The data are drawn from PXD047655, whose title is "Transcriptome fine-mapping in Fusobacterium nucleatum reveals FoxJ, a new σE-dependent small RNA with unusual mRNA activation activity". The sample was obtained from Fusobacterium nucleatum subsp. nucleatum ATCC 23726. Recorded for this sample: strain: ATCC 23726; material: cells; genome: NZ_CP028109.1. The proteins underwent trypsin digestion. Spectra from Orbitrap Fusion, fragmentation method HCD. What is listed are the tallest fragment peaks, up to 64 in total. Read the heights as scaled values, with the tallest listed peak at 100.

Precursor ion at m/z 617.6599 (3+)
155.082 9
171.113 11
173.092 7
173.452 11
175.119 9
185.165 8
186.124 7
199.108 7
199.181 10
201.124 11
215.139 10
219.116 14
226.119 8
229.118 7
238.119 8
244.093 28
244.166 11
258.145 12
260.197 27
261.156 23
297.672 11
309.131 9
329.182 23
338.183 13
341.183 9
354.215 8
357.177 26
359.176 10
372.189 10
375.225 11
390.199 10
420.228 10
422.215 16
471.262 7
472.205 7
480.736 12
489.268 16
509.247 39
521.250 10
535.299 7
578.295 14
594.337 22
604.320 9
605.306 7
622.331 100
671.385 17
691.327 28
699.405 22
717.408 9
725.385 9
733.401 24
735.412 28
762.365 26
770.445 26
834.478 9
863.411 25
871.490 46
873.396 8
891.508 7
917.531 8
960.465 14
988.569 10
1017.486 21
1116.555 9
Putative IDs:
  TVHGNIIVGPTASDVENK, very high, 99%
Modified residues: none
Calculated mass: 1849.9534 Da
Matched intensity: 58%
Bond coverage: 13 of 17
Protein match: FAD dependent oxidoreductase (glpO, D5RC44)
Organism: Fusobacterium nucleatum
Precursor neutral mass: 1849.958 Da
Residues the ladder does not order: T1-V2, G4-N5, S13-D14, N17-K18
Fragment assignments: {"622.331": "b6", "509.247": "b5", "735.412": "b7", "244.093": "int. EN", "691.327": "y6", "762.365": "y7", "357.177": "int. PTAS", "863.411": "y8", "261.156": "y2", "594.337": "a6", "1017.486": "y10", "489.268": "y4", "422.215": "int. HGNI", "960.465": "y9", "338.183": "b3", "480.736": "y9(2+)", "201.124": "b2", "171.113": "int. PT-CO", "372.189": "y3-H2O", "390.199": "y3", "309.131": "int. HGN", "717.408": "b7-H2O", "1116.555": "y11", "834.478": "b8", "604.320": "b6-H2O", "155.082": "int. GP", "229.118": "int. VE", "472.205": "int. PTASD", "173.092": "int. TA", "605.306": "b6-NH3", "199.108": "int. PT", "891.508": "b9"}